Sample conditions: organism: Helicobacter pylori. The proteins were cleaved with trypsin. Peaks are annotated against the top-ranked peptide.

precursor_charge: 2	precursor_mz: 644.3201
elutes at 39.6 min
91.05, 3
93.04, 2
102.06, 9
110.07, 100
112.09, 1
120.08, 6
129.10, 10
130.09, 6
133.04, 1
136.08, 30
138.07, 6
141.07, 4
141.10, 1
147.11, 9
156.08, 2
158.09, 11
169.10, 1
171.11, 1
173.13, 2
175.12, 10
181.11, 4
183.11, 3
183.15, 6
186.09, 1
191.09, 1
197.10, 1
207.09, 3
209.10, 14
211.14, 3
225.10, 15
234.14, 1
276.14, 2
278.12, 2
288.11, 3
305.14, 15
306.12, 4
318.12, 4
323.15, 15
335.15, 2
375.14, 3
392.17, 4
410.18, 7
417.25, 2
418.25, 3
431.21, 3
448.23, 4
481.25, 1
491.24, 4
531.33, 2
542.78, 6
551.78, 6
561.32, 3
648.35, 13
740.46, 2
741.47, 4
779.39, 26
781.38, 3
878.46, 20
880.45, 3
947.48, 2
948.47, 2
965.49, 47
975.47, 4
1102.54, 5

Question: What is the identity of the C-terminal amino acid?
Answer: Arginine (R).

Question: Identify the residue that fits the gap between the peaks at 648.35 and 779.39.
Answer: The step is 131.04; methionine (M) has residue mass 131.04 and matches it.

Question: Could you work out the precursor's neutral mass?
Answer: The neutral mass is 1286.626 Da, from (m/z − 1.00728) × 2.

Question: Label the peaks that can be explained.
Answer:
175.12 → y1
335.15 → y2
448.23 → y3
561.32 → y4
648.35 → y5
779.39 → y6
878.46 → y7
965.49 → y8
1102.54 → y9
551.78 → y9²⁺
186.09 → b2
323.15 → b3
410.18 → b4
318.12 → y2-NH3
431.21 → y3-NH3
947.48 → y8-H2O
542.78 → y9-H2O²⁺
305.14 → b3-H2O
306.12 → b3-NH3
392.17 → b4-H2O
491.24 → b5-H2O
158.09 → a2
181.11 → int AH-CO
197.10 → int HS-CO
207.09 → int HS-H2O
209.10 → int AH
225.10 → int HS
110.07 → imm. H
112.09 → imm. R-NH3
133.04 → imm. C(cam)

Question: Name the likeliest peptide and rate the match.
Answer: NAHSVMSLLC(cam)R - high, 99%

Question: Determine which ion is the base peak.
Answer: Identity of m/z 110.07: imm. H - the immonium ion of histidine.

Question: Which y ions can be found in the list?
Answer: y1, y2, y3, y4, y5, y6, y7, y8 and y9.